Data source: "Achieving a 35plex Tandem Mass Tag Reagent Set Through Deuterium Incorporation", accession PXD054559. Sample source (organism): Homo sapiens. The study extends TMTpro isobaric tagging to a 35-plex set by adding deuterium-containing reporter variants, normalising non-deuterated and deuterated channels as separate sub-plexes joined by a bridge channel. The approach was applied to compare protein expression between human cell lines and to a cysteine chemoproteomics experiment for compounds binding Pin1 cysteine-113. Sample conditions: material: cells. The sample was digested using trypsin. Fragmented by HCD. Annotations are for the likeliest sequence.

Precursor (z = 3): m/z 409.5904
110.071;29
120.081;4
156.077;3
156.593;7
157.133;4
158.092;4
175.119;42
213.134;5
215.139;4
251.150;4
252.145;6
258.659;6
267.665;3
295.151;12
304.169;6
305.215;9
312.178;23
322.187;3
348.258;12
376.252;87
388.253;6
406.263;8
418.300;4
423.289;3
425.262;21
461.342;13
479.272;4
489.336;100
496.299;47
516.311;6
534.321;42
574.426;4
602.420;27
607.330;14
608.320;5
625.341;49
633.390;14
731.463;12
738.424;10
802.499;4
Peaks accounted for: 175.119 -> y1 | 312.178 -> y2 | 156.593 -> y2^2+ | 425.262 -> y3 | 213.134 -> y3^2+ | 496.299 -> y4 | 625.341 -> y5 | 738.424 -> y6 | 376.252 -> b1 | 489.336 -> b2 | 602.420 -> b3 | 731.463 -> b4 | 802.499 -> b5 | 158.092 -> y1-17 | 295.151 -> y2-17 | 479.272 -> y4-17 | 607.330 -> y5-18 | 608.320 -> y5-17 | 304.169 -> y5-18^2+ | 348.258 -> a1 | 461.342 -> a2 | 574.426 -> a3 | 251.150 -> internal LH | 322.187 -> internal ALH | 110.071 -> immonium H | 305.215 -> whole tag
Hits:
* [TMTpro]-ALLEALHR: 99%
Precursor error: +2.1 ppm | Share of listed intensity explained: 83% | Backbone bonds with an ion: 7 of 7 | Protein: Pseudouridylate synthase PUS7L (PUS7L, Q9H0K6) | Position in protein: 500-507